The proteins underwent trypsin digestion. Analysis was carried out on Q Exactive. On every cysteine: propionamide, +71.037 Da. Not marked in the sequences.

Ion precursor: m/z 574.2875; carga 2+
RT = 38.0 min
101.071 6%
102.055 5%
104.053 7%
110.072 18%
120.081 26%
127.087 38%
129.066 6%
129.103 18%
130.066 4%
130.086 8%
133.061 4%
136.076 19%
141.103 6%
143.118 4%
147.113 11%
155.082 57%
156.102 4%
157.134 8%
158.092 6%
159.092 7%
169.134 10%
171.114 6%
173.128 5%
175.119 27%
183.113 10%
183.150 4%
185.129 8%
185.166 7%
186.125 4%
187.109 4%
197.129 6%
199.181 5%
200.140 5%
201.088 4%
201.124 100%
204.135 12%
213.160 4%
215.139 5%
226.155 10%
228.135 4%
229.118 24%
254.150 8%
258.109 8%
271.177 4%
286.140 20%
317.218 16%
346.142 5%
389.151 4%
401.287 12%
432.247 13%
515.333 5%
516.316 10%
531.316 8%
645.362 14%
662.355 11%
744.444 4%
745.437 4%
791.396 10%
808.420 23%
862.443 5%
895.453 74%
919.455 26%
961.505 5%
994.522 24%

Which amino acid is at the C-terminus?
It is lysine (K).

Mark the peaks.
102.055 = imm. E; 104.053 = imm. M; 129.103 = y1-H2O+; 130.086 = y1-NH3+; 147.113 = y1+; 186.125 = y2-H2O+; 187.109 = y2-NH3+; 201.124 = a2+; 204.135 = y2+; 229.118 = b2+; 258.109 = internal-GAE; 286.140 = b3+; 317.218 = y3+; 346.142 = internal-MVD; 389.151 = internal-GAEM; 432.247 = y4+; 531.316 = y5+; 662.355 = y6+; 791.396 = y7+; 919.455 = y9+

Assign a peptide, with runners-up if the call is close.
DLGAEMVDLGK 99%

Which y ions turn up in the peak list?
y1, y2, y3, y4, y5, y6, y7 and y9.

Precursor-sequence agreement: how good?
The calculated m/z comes out at 574.2868, for an error of +1.2 ppm.